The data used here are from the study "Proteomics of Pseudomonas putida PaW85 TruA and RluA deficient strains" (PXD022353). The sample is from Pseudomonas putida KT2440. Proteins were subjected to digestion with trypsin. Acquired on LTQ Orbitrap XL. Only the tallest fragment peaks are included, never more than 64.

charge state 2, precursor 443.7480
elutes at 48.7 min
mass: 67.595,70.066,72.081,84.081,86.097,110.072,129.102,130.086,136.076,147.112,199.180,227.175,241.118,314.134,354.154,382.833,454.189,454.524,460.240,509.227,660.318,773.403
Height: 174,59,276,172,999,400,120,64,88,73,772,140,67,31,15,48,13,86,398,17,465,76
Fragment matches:
* 70.066 = imm P
* 84.081 = imm K-NH3
* 86.097 = imm L/I
* 129.102 = y1-H2O
* 130.086 = y1-NH3
* 147.112 = y1
* 199.180 = a2
* 227.175 = b2
* 314.134 = internal PTD
* 460.240 = y4
* 660.318 = y6
* 773.403 = y7
Best match: LIAEPTDK
Estimated probability: 0.99
Modifications: none
Elemental formula: C39H67N9O14
Monoisotopic mass: 885.4807 Da
Bond coverage: 4 of 7
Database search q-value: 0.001
Observed mass: 885.481 Da
Order not shown by the fragments: A3-E4, P5-D7